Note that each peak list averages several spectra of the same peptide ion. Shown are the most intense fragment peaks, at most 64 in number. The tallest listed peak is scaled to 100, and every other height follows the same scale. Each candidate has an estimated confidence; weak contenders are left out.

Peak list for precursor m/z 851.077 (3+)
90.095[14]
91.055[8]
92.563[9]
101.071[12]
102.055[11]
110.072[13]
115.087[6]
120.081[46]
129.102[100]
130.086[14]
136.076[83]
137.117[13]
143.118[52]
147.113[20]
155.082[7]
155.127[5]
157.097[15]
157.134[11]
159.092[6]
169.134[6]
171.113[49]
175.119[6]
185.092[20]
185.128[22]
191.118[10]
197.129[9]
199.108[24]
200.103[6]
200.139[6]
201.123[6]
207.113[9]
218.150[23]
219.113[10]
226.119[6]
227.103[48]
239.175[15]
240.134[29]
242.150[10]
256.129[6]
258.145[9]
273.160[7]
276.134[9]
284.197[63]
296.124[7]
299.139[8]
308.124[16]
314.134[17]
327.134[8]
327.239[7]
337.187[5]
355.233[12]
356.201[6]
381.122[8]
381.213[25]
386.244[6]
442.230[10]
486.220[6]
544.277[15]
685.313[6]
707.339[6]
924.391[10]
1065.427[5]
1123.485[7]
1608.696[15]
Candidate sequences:
- GLLAFSPEKPGTTEAQCNYYYAK (prob. 0.99)
Modifications: none
Elemental formula: C116H171N27O36S
Theoretical neutral mass: 2550.2101 Da
Intensity explained: 81%
Backbone bonds with an ion: 11 of 22
Organism: Escherichia coli
Fragment matches: 101.071 -> Q immonium, 102.055 -> E immonium, 120.081 -> F immonium, 129.102 -> y1-H2O, 130.086 -> y1-NH3, 136.076 -> Y immonium, 143.118 -> a2, 147.113 -> y1, 155.082 -> internal-PG, 157.097 -> internal-SP-CO, 157.134 -> internal-LA-CO, 171.113 -> b2, 185.092 -> internal-SP, 185.128 -> internal-LA, 191.118 -> internal-AF-CO, 199.108 -> internal-PE-CO, 200.103 -> internal-AQ, 200.139 -> y2-H2O, 201.123 -> y2-NH3, 218.150 -> y2, 219.113 -> internal-AF, 227.103 -> internal-PE, 240.134 -> internal-EK-H2O, 256.129 -> internal-PGT, 258.145 -> internal-EK, 284.197 -> b3, 296.124 -> internal-SPE-H2O, 299.139 -> internal-YY-CO, 314.134 -> internal-SPE, 327.134 -> internal-YY, 327.239 -> a4, 355.233 -> b4, 381.122 -> internal-CNY, 381.213 -> y3, 442.230 -> internal-SPEK, 486.220 -> internal-PGTTE, 544.277 -> y4, 707.339 -> y5, 924.391 -> y7, 1123.485 -> y9, 1608.696 -> y14

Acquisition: Source species: Escherichia coli. Note that fragmentation was by HCD.